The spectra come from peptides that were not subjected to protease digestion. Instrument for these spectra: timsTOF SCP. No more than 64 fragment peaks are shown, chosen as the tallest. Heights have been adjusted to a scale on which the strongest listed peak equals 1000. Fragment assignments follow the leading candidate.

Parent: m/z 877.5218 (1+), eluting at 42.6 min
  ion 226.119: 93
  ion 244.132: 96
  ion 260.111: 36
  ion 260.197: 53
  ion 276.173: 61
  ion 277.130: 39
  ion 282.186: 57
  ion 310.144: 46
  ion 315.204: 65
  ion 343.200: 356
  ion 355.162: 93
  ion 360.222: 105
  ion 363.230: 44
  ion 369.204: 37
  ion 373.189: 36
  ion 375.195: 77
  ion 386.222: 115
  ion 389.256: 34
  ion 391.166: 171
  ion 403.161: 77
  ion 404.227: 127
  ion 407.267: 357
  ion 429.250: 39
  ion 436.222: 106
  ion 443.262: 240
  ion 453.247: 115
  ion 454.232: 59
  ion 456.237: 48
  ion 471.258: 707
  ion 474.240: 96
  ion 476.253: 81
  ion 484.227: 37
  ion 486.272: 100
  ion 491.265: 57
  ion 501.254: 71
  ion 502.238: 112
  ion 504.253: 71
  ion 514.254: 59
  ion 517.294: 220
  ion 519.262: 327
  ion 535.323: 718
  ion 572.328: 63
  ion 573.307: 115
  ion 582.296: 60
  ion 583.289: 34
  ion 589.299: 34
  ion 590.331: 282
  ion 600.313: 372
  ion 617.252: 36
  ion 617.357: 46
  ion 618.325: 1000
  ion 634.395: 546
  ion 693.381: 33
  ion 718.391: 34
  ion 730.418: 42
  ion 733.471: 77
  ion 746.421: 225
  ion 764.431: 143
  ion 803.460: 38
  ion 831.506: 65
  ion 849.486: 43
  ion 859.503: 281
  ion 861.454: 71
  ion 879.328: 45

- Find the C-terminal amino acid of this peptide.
  Leucine or isoleucine, i.e. L/I.

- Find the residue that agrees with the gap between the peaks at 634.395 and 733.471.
  The spacing of 99.076 matches valine (V), whose residue mass is 99.068.

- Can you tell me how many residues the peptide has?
  8 residues in total.

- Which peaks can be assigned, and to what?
  260.197 is y2 +KI | 407.267 is y3 +F | 535.323 is y4 +Q | 634.395 is y5 +V | 733.471 is y6 +V | 244.132 is b3 +GSV | 343.200 is b4 +V | 471.258 is b5 +Q | 618.325 is b6 +F | 746.421 is b7 +K | 389.256 is y3-H2O | 617.357 is y5-NH3 | 803.460 is y7-NH3 | 453.247 is b5-H2O | 454.232 is b5-NH3 | 600.313 is b6-H2O | 315.204 is a4 | 443.262 is a5 | 590.331 is a6 | 859.503 is precursor-H2O | 276.173 is internal-FK | 404.227 is internal-QFK

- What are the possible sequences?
  GSVVQFKI (confidence 99%)

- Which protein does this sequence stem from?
  Small ubiquitin-related modifier 3 (SUMO3, P55854), residues 26 to 33; it is shared, with other genes numbering 2.

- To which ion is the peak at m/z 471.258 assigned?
  Peak m/z 471.258 -> b5: the first 5 residues (GSVVQ), charge 1+.

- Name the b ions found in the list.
  b3, b4, b5, b6 and b7.